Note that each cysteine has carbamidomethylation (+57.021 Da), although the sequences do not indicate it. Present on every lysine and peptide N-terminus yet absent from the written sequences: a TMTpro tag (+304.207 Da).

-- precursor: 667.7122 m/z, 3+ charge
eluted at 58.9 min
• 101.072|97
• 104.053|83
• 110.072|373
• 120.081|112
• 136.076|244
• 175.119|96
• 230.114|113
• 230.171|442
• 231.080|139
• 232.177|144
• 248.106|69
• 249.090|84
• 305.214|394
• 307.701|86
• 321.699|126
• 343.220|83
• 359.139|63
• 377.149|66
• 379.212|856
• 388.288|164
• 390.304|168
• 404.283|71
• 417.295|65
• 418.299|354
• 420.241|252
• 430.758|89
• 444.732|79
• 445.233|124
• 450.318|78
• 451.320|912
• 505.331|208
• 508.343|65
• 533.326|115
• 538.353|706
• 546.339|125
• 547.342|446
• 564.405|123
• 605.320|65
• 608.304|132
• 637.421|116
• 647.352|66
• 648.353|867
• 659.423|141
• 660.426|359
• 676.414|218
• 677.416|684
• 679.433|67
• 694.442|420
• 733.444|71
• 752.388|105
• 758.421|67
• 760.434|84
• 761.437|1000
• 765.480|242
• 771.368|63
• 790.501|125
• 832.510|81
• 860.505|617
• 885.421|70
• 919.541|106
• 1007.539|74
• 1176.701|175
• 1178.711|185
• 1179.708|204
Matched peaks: 101.072 [Q immonium], 104.053 [M immonium], 230.114 [int. TQ], 231.080 [int. M(ox)T-H2O], 249.090 [int. M(ox)T], 305.214 [tag ion], 359.139 [int. M(ox)TQ-H2O], 377.149 [int. M(ox)TQ], 420.241 [b1], 451.320 [y1], 505.331 [a2], 533.326 [b2], 538.353 [y2], 637.421 [y3], 648.353 [b3], 677.416 [y4-NH3], 694.442 [y4], 733.444 [a4], 761.437 [b4], 765.480 [y5], 832.510 [a5], 860.505 [b5], 1007.539 [b6]
Sequence: DIDLVM(ox)TQAGVSK (0.99)
Formula: C74[13C]14H151N17[15N]4O28S | Mass error: +1.9 ppm | Bonds covered: 11 of 12 | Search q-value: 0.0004

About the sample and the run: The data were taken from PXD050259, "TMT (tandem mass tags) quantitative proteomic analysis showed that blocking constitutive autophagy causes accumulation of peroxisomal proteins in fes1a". Organism: Arabidopsis thaliana. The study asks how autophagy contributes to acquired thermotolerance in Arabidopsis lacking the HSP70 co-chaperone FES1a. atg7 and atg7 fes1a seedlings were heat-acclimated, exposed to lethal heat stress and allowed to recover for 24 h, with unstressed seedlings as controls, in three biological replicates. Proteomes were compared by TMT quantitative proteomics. The sample: material: seedlings; medium: MS solid medium. The enzyme used for digestion was trypsin. Instrument: Q Exactive HF; fragmentation: HCD.